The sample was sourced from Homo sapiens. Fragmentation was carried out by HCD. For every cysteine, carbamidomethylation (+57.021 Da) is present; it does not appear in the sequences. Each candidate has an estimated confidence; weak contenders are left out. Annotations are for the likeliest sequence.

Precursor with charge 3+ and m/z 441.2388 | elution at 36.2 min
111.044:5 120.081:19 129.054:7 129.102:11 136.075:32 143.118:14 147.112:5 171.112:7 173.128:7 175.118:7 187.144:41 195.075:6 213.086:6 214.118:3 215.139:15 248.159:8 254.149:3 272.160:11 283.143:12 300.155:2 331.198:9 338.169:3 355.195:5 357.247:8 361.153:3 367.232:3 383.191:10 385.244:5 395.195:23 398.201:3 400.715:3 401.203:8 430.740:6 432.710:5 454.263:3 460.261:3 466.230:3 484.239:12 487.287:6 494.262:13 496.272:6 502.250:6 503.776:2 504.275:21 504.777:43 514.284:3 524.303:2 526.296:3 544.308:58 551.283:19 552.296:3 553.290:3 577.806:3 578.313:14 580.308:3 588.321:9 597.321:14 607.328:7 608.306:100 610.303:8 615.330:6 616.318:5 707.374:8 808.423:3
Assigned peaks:
ion	m/z
y1 +K	147.11
y2 +T	248.16
y3 +M[+15.9949]	395.20
y4 +V	494.26
y5 +G	551.28
y6 +G	608.31
y7 +V	707.37
y8 +T	808.42
b2 +TL	215.14
b3 +G	272.16
b4 +I	385.24
b5 +E	514.28
b6 +T	615.33
y1-H2O	129.10
y3-CH4SO	331.20
y5-CH4SO	487.29
y6-CH4SO	544.31
b3-H2O	254.15
b4-H2O	367.23
b5-H2O	496.27
b6-H2O	597.32
a2	187.14
a4	357.25
int. LG-CO	143.12
int. LG	171.11
int. VGG	214.12
int. GIE	300.16
int. GGVM[+15.9949]	361.15
int. GIET	401.20
Ranked matches:
#1 TLGIETVGGVM[+15.9949]TK	almost certain, 99%
Mods: oxidation on M11
Share of listed intensity explained: 59%
Measured neutral mass: 1320.695 Da